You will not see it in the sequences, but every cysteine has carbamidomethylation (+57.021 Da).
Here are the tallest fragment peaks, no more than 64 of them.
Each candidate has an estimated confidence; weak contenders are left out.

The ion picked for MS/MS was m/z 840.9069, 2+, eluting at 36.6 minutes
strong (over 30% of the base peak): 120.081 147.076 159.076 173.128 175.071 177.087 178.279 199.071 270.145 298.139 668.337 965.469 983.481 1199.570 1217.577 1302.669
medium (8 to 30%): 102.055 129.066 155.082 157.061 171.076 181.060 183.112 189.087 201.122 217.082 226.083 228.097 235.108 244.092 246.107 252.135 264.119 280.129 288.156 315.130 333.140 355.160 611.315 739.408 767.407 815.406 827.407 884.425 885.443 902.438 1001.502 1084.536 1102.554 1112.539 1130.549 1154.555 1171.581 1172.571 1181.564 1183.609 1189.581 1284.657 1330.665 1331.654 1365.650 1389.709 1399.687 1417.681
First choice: ESVGPLREDFSLSSSA, 99%
Theoretical neutral mass: 1679.8002 Da
Error: -0.6 ppm
Share of listed intensity explained: 68%
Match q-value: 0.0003
Protein match: Amyloid beta precursor like protein 2 (APLP2, Q06481)
Precursor neutral mass: 1679.799 Da
Ions assigned: y2 = 177.087; y3 = 264.119; y13 = 1365.650; b2 = 217.082; b7 = 739.408; b9 = 983.481; b10 = 1130.549; b11 = 1217.577; b12 = 1330.665; b13 = 1417.681; y2-H2O = 159.076; y3-H2O = 246.107; y4-H2O = 333.140; b2-H2O = 199.071; b3-H2O = 298.139; b4-H2O = 355.160; b9-H2O = 965.469; b10-H2O = 1112.539; b11-H2O = 1199.570; b13-H2O = 1399.687; a1 = 102.055; a2 = 189.087; a3 = 288.156; a10 = 1102.554; a11 = 1189.581; a12 = 1302.669; int(SS-CO) = 147.076; int(GP) = 155.082; int(SS-H2O) = 157.061; int(SL-CO) = 173.128; int(SS) = 175.071; int(SL-H2O) = 183.112; int(SL) = 201.122; int(FS) = 235.108; int(PLRED) = 611.315; imm(F) = 120.081

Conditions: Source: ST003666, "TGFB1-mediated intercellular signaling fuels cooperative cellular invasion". The sample originates from Homo sapiens. Conditions of this sample: material: conditioned medium; strain: follower subpopulation. The proteins underwent trypsin digestion. Run on Thermo Orbitrap Fusion Lumos Tribrid, fragmented with HCD.